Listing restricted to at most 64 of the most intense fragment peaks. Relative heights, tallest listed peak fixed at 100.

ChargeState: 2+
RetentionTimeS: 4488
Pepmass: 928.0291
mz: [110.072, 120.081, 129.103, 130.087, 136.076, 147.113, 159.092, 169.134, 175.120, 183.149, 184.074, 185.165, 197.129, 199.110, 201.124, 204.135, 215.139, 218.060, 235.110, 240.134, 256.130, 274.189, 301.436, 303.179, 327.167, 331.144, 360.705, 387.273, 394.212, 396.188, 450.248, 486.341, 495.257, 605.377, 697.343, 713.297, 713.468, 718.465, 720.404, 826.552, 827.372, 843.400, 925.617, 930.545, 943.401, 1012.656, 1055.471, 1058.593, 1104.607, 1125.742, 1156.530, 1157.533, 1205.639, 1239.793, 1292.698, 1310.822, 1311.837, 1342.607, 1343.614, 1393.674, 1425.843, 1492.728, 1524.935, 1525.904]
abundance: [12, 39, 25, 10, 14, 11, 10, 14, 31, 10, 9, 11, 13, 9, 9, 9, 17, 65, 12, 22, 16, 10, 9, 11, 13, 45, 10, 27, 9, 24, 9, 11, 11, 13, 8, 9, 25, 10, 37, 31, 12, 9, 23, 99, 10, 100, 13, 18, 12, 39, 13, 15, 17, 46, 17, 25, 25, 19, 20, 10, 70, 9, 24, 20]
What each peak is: 175.120 = y1 +R, 274.189 = y2 +V, 387.273 = y3 +I, 486.341 = y4 +V, 713.468 = y6 +NL, 826.552 = y7 +L, 925.617 = y8 +V, 1012.656 = y9 +S, 1125.742 = y10 +L, 1239.793 = y11 +N, 1310.822 = y12 +A, 1425.843 = y13 +D, 1524.935 = y14 +V, 218.060 = b2 +GC(cam), 331.144 = b3 +I, 843.400 = b8, 713.297 = b7-NH3, 201.124 = LS internal
Shortlist:
- GC(cam)IVDANLSVLNLVIVR [0.99]
PTMs: carbamidomethylation on C2
Molecular formula: C81H143N23O24S
Calculated monoisotopic mass: 1854.0397 Da
Bond coverage: 14 of 16
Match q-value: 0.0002

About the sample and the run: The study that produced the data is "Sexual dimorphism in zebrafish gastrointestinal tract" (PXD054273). The sample analysed here came from Danio rerio. Label-free proteomics of the zebrafish gastrointestinal tract to identify proteins underlying sexual dimorphism in digestion, absorption and drug metabolism. Conditions of this sample: material: gastrointestinal tract. The proteins underwent trypsin digestion. Instrument: Q Exactive HF; fragmentation: HCD.